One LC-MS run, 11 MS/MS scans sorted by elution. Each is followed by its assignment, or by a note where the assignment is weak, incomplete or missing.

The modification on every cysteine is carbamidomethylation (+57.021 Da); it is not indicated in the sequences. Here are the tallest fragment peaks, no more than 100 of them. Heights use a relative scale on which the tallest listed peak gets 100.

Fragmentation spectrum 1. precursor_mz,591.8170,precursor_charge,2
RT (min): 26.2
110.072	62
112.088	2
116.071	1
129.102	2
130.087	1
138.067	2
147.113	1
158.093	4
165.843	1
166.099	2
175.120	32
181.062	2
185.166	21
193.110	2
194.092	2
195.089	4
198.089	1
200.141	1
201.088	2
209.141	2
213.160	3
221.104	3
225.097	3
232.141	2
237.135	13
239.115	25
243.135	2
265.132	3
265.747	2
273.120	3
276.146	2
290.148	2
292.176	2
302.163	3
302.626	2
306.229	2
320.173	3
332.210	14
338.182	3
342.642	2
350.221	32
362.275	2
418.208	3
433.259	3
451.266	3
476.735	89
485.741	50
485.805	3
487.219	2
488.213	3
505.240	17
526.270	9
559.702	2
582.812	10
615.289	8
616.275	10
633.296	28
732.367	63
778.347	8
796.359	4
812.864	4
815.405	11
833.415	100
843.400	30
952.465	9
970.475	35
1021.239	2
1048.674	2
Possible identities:
* IVHTVQSQDR [0.99]
Matched peaks: 110.072 immonium H, 112.088 immonium R-NH3, 158.093 y_1-NH3, 175.120 y_1, 185.166 a_2, 209.141 int VH-CO, 213.160 b_2, 221.104 int HT-H2O, 237.135 int VH, 239.115 int HT, 273.120 y_2-NH3, 290.148 y_2, 320.173 int VHT-H2O, 332.210 b_3-H2O, 338.182 int VHT, 350.221 b_3, 418.208 y_3, 433.259 b_4-H2O, 451.266 b_4, 476.735 y_8-H2O++, 485.741 y_8++, 488.213 y_4-NH3, 505.240 y_4, 526.270 y_9-H2O++, 582.812 precursor-H2O++, 615.289 y_5-H2O, 616.275 y_5-NH3, 633.296 y_5, 732.367 y_6, 815.405 y_7-H2O, 833.415 y_7, 952.465 y_8-H2O, 970.475 y_8

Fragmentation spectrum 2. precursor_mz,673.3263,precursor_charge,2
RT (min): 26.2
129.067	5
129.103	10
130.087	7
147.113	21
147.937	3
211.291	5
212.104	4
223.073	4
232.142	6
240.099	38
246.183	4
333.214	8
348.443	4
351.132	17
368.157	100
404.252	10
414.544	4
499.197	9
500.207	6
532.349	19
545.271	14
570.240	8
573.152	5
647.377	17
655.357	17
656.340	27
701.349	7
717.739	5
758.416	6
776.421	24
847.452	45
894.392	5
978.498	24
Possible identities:
* (pyro)-QQQMAEDKASVK [0.99]
Matched peaks: 129.103 y_1-H2O, 130.087 y_1-NH3, 147.113 y_1, 212.104 a_2, 223.073 b_2-NH3, 240.099 b_2, 246.183 y_2, 333.214 y_3, 351.132 b_3-NH3, 368.157 b_3, 404.252 y_4, 499.197 b_4, 532.349 y_5, 545.271 y_10-NH3++, 570.240 b_5, 647.377 y_6, 758.416 y_7-H2O, 776.421 y_7, 847.452 y_8, 978.498 y_9

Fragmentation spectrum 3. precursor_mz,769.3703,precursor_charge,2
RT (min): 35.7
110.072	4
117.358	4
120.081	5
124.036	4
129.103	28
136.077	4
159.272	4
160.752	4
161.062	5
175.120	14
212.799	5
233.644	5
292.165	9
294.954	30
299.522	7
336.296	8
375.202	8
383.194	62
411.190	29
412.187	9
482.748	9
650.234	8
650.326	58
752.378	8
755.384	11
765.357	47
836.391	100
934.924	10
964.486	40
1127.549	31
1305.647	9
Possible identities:
* (pyro)-QADIYKADFQAER [0.99]
Matched peaks: 120.081 immonium F, 136.077 immonium Y, 175.120 y_1, 292.165 int YK, 375.202 y_3, 383.194 a_4, 411.190 b_4, 482.748 y_8++, 650.326 y_5, 755.384 b_7-H2O, 765.357 y_6, 836.391 y_7, 964.486 y_8, 1127.549 y_9

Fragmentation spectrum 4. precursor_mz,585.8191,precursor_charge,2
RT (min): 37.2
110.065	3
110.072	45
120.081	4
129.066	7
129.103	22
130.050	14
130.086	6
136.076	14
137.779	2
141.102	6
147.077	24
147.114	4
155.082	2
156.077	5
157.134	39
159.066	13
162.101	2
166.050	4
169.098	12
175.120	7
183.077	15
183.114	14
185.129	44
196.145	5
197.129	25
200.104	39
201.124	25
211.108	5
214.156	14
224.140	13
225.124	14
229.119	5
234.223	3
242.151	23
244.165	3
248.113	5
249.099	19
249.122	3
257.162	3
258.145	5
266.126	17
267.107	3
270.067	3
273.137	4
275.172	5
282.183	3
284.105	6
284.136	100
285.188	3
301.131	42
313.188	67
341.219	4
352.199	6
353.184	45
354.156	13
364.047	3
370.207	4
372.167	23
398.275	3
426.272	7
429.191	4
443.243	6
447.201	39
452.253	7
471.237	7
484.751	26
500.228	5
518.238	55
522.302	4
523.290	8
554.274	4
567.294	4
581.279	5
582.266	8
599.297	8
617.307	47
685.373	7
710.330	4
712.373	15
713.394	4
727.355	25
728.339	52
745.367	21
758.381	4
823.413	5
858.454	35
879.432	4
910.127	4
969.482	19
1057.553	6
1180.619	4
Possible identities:
* LAQLQVAYHQ [0.99]
Matched peaks: 110.072 immonium H, 129.066 y_1-H2O, 130.050 y_1-NH3, 136.076 immonium Y, 147.077 y_1, 157.134 a_2, 185.129 b_2, 200.104 int AQ, 214.156 int QL-CO, 242.151 int QL, 266.126 y_2-H2O, 267.107 y_2-NH3, 273.137 int YH-CO, 284.136 y_2, 301.131 int YH, 313.188 b_3, 341.219 int LQV, 370.207 int QLQ, 372.167 int AYH, 398.275 a_4, 426.272 b_4, 429.191 y_3-H2O, 447.201 y_3, 471.237 int VAYH, 500.228 y_4-H2O, 518.238 y_4, 617.307 y_5, 728.339 y_6-NH3, 745.367 y_6, 858.454 y_7, 969.482 y_8-NH3, 1057.553 y_9

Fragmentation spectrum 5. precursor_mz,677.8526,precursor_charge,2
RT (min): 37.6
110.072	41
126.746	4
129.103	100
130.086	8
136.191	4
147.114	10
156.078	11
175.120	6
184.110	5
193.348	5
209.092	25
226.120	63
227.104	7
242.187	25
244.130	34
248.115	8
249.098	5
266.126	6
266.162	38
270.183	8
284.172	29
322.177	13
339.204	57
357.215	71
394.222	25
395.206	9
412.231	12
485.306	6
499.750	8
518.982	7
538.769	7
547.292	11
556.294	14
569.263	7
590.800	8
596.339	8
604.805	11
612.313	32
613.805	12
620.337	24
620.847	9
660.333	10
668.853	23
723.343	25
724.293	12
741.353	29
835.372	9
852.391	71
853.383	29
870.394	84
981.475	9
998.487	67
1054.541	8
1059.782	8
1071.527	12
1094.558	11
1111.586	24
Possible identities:
* DKLKEEAEQHK [0.99]
Matched peaks: 110.072 immonium H, 129.103 y_1-H2O, 130.086 y_1-NH3, 147.114 y_1, 226.120 b_2-H2O, 227.104 b_2-NH3, 242.187 int KL, 244.130 b_2, 266.126 int QH, 266.162 y_2-H2O, 284.172 y_2, 339.204 b_3-H2O, 357.215 b_3, 394.222 y_3-H2O, 395.206 y_3-NH3, 412.231 y_3, 485.306 b_4, 499.750 y_8++, 547.292 y_9-H2O++, 556.294 y_9++, 596.339 b_5-H2O, 604.805 b_10++, 612.313 y_5, 620.337 y_10++, 668.853 precursor-H2O++, 723.343 y_6-H2O, 741.353 y_6, 852.391 y_7-H2O, 853.383 y_7-NH3, 870.394 y_7, 981.475 y_8-NH3, 998.487 y_8, 1071.527 b_9, 1094.558 y_9-NH3, 1111.586 y_9

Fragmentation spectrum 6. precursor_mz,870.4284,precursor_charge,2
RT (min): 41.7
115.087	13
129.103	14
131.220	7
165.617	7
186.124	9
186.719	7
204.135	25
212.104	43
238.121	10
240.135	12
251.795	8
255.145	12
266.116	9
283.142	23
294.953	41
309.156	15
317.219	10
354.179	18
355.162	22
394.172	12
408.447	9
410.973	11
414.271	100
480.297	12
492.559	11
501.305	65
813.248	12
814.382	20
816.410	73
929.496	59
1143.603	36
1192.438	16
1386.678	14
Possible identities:
* GGPAADQDVLGEESPLGK [0.99]
Matched peaks: 129.103 y_1-H2O, 186.124 y_2-H2O, 204.135 y_2, 212.104 b_3, 240.135 int PAA, 255.145 a_4, 283.142 b_4, 317.219 y_3, 354.179 b_5, 355.162 int PAAD, 414.271 y_4, 501.305 y_5, 816.410 y_8, 929.496 y_9, 1143.603 y_11, 1386.678 y_13

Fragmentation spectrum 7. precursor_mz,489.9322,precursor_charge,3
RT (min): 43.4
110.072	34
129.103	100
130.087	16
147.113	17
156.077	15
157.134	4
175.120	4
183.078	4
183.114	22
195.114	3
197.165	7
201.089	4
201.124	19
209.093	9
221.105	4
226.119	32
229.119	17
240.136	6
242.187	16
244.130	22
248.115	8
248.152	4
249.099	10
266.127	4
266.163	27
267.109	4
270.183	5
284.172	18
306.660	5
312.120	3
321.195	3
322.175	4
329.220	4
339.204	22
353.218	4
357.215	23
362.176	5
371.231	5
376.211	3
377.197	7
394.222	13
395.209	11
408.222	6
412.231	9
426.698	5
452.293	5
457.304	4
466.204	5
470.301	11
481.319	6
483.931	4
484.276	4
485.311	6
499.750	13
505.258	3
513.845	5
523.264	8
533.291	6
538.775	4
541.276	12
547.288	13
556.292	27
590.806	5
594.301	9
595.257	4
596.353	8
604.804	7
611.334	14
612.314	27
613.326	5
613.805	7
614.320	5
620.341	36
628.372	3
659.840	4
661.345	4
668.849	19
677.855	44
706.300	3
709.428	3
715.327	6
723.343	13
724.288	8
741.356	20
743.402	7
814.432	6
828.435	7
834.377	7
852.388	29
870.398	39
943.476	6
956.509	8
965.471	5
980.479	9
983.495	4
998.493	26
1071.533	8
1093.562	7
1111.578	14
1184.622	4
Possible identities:
* IDKLKEEAEQHK [0.99]
Matched peaks: 110.072 immonium H, 129.103 y_1-H2O, 130.087 y_1-NH3, 147.113 y_1, 183.078 int EA-H2O, 201.089 int EA, 201.124 a_2, 229.119 b_2, 242.187 int KL, 244.130 int DK, 266.127 int QH, 266.163 y_2-H2O, 284.172 y_2, 306.660 y_5++, 329.220 a_3, 339.204 b_3-H2O, 353.218 int LKE-H2O, 357.215 b_3, 362.176 y_6-H2O++, 371.231 int LKE, 394.222 y_3-H2O, 395.209 y_3-NH3, 412.231 y_3, 426.698 y_7-H2O++, 452.293 b_4-H2O, 466.204 int AEQH, 470.301 b_4, 483.931 precursor-H2O+++, 485.311 int DKLK, 499.750 y_8++, 523.264 y_4-H2O, 541.276 y_4, 547.288 y_9-H2O++, 556.292 y_9++, 594.301 y_5-H2O, 611.334 y_10-H2O++, 612.314 y_5, 620.341 y_10++, 661.345 b_11++, 668.849 y_11-H2O++, 677.855 y_11++, 709.428 b_6-H2O, 723.343 y_6-H2O, 741.356 y_6, 852.388 y_7-H2O, 870.398 y_7, 980.479 y_8-H2O, 998.493 y_8, 1093.562 y_9-H2O, 1111.578 y_9, 1184.622 b_10

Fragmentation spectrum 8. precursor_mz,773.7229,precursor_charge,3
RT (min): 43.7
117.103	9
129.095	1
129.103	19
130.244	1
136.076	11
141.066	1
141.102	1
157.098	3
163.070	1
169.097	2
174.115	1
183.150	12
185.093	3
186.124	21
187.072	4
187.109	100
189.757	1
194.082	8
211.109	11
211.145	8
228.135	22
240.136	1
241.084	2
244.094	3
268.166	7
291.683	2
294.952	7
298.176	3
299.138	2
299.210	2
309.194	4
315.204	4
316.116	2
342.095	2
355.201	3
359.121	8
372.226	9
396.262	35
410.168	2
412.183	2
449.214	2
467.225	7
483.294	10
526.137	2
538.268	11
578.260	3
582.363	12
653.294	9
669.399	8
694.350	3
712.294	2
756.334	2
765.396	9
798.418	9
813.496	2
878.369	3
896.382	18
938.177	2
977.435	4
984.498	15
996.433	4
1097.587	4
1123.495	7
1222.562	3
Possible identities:
* VQPSGGPAADQDVLGEESPLGKPA [0.90]
Matched peaks: 157.098 int PS-CO, 169.097 y_2-H2O, 183.150 int PL-CO, 185.093 int PS, 186.124 int GK, 187.072 int AD, 187.109 y_2, 211.109 b_2-NH3, 211.145 int PL, 228.135 b_2, 240.136 int PAA, 244.094 int DQ, 268.166 int PLG, 291.683 y_6++, 298.176 y_3-NH3, 299.138 int PSGG, 299.210 int LGK, 315.204 y_3, 316.116 int GEE, 355.201 y_4-NH3, 359.121 int DQD, 372.226 y_4, 396.262 int PLGK, 467.225 int PSGGPA, 582.363 y_6, 669.399 y_7, 694.350 b_8, 765.396 b_9, 984.498 y_10, 1097.587 y_11, 1123.495 b_12, 1222.562 b_13

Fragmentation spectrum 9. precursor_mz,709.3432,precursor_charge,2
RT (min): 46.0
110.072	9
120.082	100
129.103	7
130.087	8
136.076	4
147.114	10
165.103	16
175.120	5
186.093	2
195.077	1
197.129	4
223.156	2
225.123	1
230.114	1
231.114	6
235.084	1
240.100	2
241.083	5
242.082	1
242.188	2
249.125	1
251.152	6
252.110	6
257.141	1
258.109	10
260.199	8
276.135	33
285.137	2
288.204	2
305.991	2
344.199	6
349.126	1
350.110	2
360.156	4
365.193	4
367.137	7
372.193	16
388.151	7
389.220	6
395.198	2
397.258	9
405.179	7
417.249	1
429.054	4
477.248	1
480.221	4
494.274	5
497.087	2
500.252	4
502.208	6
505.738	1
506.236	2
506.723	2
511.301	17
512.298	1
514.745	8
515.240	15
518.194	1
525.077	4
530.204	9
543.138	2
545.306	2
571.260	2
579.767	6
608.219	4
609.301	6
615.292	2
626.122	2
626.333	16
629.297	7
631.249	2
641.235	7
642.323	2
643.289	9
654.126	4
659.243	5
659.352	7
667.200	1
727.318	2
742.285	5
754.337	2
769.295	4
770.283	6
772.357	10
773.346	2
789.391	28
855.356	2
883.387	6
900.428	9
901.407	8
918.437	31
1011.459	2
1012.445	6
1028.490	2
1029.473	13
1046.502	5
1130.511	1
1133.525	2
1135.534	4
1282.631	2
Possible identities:
* (pyro)-QLFQEYDNHIK [0.99]
Matched peaks: 110.072 immonium H, 120.082 immonium F, 129.103 y_1-H2O, 130.087 y_1-NH3, 136.076 immonium Y, 147.114 y_1, 197.129 a_2, 223.156 int HI-CO, 225.123 b_2, 230.114 int QE-CO, 240.100 int QE-H2O, 242.188 y_2-H2O, 251.152 int HI, 252.110 int NH, 258.109 int QE, 260.199 y_2, 276.135 int FQ, 344.199 a_3, 365.193 int NHI, 367.137 int DNH, 372.193 b_3, 389.220 int LFQ, 395.198 y_6++, 397.258 y_3, 405.179 int FQE, 480.221 int DNHI, 494.274 y_4-NH3, 500.252 b_4, 511.301 y_4, 514.745 y_8-H2O++, 515.240 y_8-NH3++, 530.204 int YDNH, 609.301 y_5-NH3, 626.333 y_5, 629.297 b_5, 789.391 y_6, 900.428 y_7-H2O, 901.407 y_7-NH3, 918.437 y_7, 1028.490 y_8-H2O, 1029.473 y_8-NH3, 1046.502 y_8

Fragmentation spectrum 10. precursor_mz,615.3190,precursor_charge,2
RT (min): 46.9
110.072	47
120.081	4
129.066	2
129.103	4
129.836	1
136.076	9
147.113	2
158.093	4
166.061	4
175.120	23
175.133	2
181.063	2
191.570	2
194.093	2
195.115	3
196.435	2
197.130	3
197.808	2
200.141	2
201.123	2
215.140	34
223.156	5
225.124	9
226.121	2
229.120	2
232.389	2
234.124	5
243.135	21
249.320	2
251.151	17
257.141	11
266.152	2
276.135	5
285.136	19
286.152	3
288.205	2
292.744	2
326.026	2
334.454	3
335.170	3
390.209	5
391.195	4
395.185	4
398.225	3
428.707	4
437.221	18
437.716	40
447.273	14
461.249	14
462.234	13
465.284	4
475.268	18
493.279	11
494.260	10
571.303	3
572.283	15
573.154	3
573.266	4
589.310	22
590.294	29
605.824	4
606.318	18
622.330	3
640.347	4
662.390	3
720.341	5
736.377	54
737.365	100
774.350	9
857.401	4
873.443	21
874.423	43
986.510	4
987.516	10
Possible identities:
* ELLHFQASQ(deam)R [0.70]
* ELLHFQ(deam)ASQR [0.30]
Matched peaks, taking the likeliest candidate: 110.072 immonium H, 120.081 immonium F, 158.093 y_1-NH3, 175.120 y_1, 215.140 a_2, 223.156 int LH-CO, 225.124 b_2-H2O, 243.135 b_2, 251.151 int LH, 257.141 int HF-CO, 276.135 int FQ, 285.136 int HF, 286.152 y_2-H2O, 391.195 y_3, 398.225 int LHF, 428.707 y_7-H2O++, 437.716 y_7++, 462.234 y_4, 465.284 a_4, 475.268 b_4-H2O, 493.279 b_4, 494.260 y_8++, 572.283 y_5-H2O, 573.266 y_5-NH3, 590.294 y_5, 606.318 precursor-H2O++, 622.330 b_5-H2O, 640.347 b_5, 720.341 y_6-NH3, 737.365 y_6, 857.401 y_7-NH3, 874.423 y_7, 987.516 y_8

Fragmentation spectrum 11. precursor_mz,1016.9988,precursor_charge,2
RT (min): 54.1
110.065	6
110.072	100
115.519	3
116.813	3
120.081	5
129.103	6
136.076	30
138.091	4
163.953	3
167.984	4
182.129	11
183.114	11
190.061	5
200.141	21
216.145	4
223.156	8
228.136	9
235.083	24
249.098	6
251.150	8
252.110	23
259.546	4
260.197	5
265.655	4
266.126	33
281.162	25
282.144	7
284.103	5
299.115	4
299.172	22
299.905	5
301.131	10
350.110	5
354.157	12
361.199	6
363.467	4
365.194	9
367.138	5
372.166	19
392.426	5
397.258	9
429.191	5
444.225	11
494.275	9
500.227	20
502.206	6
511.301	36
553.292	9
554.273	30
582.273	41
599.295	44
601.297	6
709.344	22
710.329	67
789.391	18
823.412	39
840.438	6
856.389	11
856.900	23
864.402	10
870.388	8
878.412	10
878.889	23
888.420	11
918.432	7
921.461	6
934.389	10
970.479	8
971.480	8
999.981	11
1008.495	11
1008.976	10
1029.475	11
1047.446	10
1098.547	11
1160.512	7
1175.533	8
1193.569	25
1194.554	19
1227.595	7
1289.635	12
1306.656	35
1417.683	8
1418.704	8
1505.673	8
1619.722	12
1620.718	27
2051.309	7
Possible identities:
* QVAYHQLFQEYDNHIK [0.99]
Matched peaks: 110.072 immonium H, 120.081 immonium F, 129.103 y_1-H2O, 136.076 immonium Y, 200.141 a_2, 223.156 int HI-CO, 228.136 b_2, 251.150 int HI, 252.110 int NH, 260.197 y_2, 266.126 int HQ, 281.162 b_3-H2O, 282.144 b_3-NH3, 299.172 b_3, 301.131 int YH, 365.194 int NHI, 367.138 int DNH, 372.166 int AYH, 397.258 y_3, 429.191 int YHQ, 444.225 b_4-H2O, 494.275 y_4-NH3, 500.227 int AYHQ, 511.301 y_4, 582.273 b_5-NH3, 599.295 b_5, 709.344 b_6-H2O, 710.329 b_6-NH3, 789.391 y_6, 823.412 b_7-NH3, 840.438 b_7, 878.889 b_14-NH3++, 918.432 y_7, 970.479 b_8-NH3, 971.480 b_8-NH3 isotope, 1008.495 precursor-NH3++, 1029.475 y_8-NH3, 1098.547 b_9-NH3, 1193.569 y_9, 1227.595 b_10-NH3, 1306.656 y_10, 1417.683 y_11-NH3, 1505.673 b_12-NH3, 1619.722 b_13-NH3

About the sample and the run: Organism: Homo sapiens. The peptide ions were fragmented by HCD.